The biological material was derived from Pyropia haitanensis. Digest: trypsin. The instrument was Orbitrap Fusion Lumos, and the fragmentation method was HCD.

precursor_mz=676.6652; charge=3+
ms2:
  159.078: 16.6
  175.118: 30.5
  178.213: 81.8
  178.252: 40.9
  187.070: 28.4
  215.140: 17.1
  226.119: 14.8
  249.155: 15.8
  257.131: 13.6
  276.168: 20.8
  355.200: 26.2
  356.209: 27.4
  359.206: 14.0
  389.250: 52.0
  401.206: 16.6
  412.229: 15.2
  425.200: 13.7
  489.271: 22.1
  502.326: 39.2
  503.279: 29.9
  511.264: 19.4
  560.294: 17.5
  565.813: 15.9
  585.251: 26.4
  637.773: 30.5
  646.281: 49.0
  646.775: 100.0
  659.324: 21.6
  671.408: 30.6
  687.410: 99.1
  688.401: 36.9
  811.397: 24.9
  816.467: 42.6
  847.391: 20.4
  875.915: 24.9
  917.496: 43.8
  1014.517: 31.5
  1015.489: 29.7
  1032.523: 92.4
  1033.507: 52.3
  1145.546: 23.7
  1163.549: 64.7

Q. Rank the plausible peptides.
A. GEITGMYLMDTEGQIITR - 99%

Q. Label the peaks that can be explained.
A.
m/z 159.078: a2
m/z 175.118: y1
m/z 187.070: b2
m/z 276.168: y2
m/z 389.250: y3
m/z 401.206: b4
m/z 502.326: y4
m/z 687.410: y6
m/z 816.467: y7
m/z 847.391: b8-H2O
m/z 917.496: y8
m/z 1014.517: y9-H2O
m/z 1015.489: y9-NH3
m/z 1032.523: y9
m/z 1145.546: y10-H2O
m/z 1163.549: y10

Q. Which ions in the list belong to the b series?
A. b2 and b4.

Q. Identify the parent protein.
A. Photosystem II reaction center Psb28 protein (psb28, Q1XDE0, Pyropia yezoensis), residues 49 to 66 (not unique: other genes encoding it, 1).

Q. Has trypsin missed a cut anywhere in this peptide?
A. It has none.